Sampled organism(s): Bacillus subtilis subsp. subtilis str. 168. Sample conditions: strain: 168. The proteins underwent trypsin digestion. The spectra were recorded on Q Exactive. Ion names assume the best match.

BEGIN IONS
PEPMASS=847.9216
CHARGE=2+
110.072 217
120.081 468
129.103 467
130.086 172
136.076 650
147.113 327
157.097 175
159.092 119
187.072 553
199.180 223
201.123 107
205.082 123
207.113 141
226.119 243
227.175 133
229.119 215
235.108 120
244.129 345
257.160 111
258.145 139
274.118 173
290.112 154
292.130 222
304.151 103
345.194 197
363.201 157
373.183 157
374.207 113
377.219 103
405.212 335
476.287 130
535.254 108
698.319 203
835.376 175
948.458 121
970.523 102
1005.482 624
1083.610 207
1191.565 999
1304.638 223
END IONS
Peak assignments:
* 147.113 = y1
* 535.254 = y4
* 698.319 = y5
* 835.376 = y6
* 948.458 = y7
* 1005.482 = y8
* 1191.565 = y9
* 1304.638 = y10
* 157.097 = b2
* 244.129 = b3
* 130.086 = y1-17
* 257.160 = y2-18
* 258.145 = y2-17
* 226.119 = b3-18
* 373.183 = b4-18
* 129.103 = a2
* 207.113 = int(SF-28)
* 235.108 = int(SF)
* 274.118 = int(GSF-18)
* 292.130 = int(GSF)
* 405.212 = int(GSFL)
* 110.072 = immonium H
* 120.081 = immonium F
* 136.076 = immonium Y
* 159.092 = immonium W
Potential peptides:
#1 VGSFLWGLHYEMQK: high
Modified residues: none
Elemental formula: C80H115N19O20S
Error: -0.0 ppm
Intensity explained: 73%
Bonds covered: 10 of 13
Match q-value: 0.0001
Source protein: Oxygen-independent coproporphyrinogen-III oxidase-like protein HemZ (hemZ, Q796V8)
Residues: 201-214